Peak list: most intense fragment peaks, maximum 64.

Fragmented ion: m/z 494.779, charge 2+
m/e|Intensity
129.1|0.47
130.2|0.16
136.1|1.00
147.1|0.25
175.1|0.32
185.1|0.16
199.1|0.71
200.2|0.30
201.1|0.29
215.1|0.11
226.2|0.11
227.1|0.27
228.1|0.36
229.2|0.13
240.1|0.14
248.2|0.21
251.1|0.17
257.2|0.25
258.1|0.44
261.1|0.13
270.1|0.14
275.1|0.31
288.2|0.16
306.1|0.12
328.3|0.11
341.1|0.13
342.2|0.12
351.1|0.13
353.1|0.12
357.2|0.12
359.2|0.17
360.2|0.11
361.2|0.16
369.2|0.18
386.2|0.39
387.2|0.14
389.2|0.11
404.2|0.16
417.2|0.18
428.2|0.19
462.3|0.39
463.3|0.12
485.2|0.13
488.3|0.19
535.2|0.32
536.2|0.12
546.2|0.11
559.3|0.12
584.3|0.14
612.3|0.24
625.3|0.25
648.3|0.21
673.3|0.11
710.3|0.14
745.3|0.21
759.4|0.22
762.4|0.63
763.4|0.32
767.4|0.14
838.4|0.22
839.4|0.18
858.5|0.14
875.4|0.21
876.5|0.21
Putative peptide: ILNLMEQK
Probability correct: 0.99
Modified residues: none | Elemental formula: C43H77N11O13S | Calculated mass: 987.5423 Da | Matched intensity: 38% | Bond coverage: 7 of 7 | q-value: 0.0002 | Measured neutral mass: 987.543 Da
Peak assignments:
129.1 → y1-H2O
147.1 → y1
199.1 → a2
227.1 → b2
257.2 → y2-H2O
258.1 → y2-NH3
275.1 → y2
341.1 → b3
386.2 → y3-H2O
404.2 → y3
535.2 → y4
536.2 → y4 isotope
648.3 → y5
745.3 → y6-NH3
762.4 → y6
763.4 → y6 isotope
875.4 → y7

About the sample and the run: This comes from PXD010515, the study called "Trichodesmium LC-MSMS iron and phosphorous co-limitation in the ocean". Source species: Trichodesmium erythraeum IMS101. Sample conditions: strain: IMS101. The protease used was trypsin. The experiment used Orbitrap Fusion as its mass spectrometer. Fragment m/z values are accurate only to about 0.5.